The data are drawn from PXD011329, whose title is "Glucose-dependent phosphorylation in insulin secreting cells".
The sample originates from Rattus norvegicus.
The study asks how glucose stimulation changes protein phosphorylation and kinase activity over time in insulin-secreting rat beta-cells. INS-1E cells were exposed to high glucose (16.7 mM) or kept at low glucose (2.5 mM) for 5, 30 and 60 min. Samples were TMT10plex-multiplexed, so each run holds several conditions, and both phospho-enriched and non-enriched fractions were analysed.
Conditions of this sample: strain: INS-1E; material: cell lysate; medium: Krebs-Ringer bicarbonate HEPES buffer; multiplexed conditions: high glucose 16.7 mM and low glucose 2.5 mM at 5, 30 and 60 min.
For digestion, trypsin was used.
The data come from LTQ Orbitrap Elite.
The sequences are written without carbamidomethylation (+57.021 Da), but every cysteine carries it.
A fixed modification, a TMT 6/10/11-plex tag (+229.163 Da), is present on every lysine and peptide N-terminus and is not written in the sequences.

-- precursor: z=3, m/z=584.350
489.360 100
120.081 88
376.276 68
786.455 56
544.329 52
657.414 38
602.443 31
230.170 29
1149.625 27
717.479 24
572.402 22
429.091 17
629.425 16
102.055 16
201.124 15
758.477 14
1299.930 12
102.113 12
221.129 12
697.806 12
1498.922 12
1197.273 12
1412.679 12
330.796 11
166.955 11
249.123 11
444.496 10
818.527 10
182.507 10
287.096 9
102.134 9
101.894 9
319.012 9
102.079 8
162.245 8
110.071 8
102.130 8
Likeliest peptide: LNSIEFTDIIK (99%)
Formula: C75[13C]8H137N15[15N]2O23; Monoisotopic mass: 1750.0282 Da; Explained intensity: 66%; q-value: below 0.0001; Protein's organism: Rattus norvegicus; Measured neutral mass: 1750.028 Da; Order taken from the database: L1-S3
Interpreted peaks: y2+ = 489.360, imm(F) = 120.081, y1+ = 376.276, b5+ = 786.455, b3+ = 544.329, b4+ = 657.414, y3+ = 602.443, intact tag = 230.170, y4+ = 717.479, imm(E) = 102.055, int(SI) = 201.124, int(FT-CO) = 221.129, int(FT) = 249.123, y5+ = 818.527